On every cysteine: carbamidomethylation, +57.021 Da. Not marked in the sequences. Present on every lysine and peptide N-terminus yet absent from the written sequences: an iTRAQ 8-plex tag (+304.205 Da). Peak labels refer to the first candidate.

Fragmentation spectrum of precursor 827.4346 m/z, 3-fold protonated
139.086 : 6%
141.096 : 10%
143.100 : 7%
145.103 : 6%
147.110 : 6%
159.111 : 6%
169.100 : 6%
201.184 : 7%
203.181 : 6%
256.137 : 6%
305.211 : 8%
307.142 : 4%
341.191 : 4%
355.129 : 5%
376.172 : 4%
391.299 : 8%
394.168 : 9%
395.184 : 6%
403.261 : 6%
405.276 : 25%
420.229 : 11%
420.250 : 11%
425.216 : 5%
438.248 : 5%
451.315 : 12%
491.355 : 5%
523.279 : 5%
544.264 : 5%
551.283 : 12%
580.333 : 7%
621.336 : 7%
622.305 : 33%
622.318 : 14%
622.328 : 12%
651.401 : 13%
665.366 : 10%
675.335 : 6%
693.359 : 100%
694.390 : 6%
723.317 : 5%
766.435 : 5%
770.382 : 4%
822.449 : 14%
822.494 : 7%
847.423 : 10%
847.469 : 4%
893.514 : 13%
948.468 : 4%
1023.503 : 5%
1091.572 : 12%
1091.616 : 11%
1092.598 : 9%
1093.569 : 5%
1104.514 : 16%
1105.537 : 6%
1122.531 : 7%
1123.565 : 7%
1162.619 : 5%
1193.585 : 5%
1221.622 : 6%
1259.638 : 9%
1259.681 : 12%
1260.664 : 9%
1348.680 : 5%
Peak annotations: 305.21 [cleaved tag] | 438.25 [y6-18(2+)] | 451.32 [y1] | 523.28 [a2] | 551.28 [b2] | 621.34 [y10-18(2+)] | 622.32 [b3] | 651.40 [y3] | 675.34 [b4-18] | 693.36 [b4] | 822.45 [y5] | 847.42 [b6] | 893.51 [y6] | 948.47 [b7] | 1091.62 [y8] | 1104.51 [b9-18] | 1122.53 [b9] | 1162.62 [y9] | 1221.62 [b10] | 1259.68 [y10]
First choice: DMAAPGTSSVPAPTAGNAEK 99%
Mods: only the fixed ones; Molecular formula: C91[13C]14H174N28[15N]2O36S; Monoisotopic mass: 2479.2838 Da; Backbone bonds with an ion: 13 of 19; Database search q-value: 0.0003; Species: Felis catus; Neutral mass: 2479.282 Da

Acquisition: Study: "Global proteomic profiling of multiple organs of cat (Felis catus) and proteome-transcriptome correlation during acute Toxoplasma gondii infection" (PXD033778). The analysed material came from Felis catus. Conditions of this sample: time: 7 days post-infection. Peptides were produced with trypsin as the protease. Acquired on TripleTOF 5600.